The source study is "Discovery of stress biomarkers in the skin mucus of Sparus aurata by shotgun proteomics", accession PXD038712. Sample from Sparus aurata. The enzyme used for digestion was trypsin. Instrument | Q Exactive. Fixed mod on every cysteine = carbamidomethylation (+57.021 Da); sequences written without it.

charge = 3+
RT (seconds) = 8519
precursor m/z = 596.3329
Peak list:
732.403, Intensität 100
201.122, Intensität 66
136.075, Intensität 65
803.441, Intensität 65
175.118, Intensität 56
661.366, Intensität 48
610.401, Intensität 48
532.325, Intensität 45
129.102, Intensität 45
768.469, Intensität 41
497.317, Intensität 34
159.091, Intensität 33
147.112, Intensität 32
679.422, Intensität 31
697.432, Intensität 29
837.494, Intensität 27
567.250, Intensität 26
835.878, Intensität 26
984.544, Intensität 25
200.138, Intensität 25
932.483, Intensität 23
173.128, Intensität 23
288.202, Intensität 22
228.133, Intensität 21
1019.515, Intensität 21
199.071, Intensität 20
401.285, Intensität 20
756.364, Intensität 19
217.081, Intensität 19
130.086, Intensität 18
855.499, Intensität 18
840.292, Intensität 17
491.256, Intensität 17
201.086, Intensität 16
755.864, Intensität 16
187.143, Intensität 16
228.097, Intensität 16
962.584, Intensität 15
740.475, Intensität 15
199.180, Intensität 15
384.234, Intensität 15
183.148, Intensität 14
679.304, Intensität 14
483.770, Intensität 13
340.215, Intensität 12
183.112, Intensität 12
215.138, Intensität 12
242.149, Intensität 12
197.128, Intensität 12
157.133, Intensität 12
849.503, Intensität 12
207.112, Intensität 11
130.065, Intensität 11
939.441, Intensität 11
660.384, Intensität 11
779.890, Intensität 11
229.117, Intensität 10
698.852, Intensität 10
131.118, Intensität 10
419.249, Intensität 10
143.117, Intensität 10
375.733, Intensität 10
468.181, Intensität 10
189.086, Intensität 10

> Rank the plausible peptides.
RQVLLSASEAAEMILR (99%)

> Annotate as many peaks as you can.
173.13 → int(LS-CO)
175.12 → y1
183.11 → int(LS-H2O)
189.09 → int(SE-CO)
199.07 → int(SE-H2O)
200.14 → int(QV-CO)
201.09 → int(EA)
201.12 → int(LS)
217.08 → int(SE)
228.13 → int(QV)
288.20 → y2
340.22 → b6-H2O^2
375.73 → b7-H2O^2
384.23 → b3
401.29 → y3
419.25 → b8-H2O^2
483.77 → b9-H2O^2
497.32 → b4
532.33 → y4
610.40 → b5
661.37 → y5
679.42 → b6-H2O
697.43 → b6
732.40 → y6
740.48 → a7
768.47 → b7
803.44 → y7
837.49 → b8-H2O
855.50 → b8
932.48 → y8
984.54 → b9
1019.52 → y9

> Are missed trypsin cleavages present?
Number missed: 1, directly after R1.

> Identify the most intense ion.
The ion at m/z 732.403 is y6, corresponding to the last 6 residues (AEMILR), charge 1+.

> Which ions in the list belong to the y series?
y1, y2, y3, y4, y5, y6, y7, y8 and y9.

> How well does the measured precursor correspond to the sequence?
The expected m/z is 596.3330, making the error -0.1 ppm.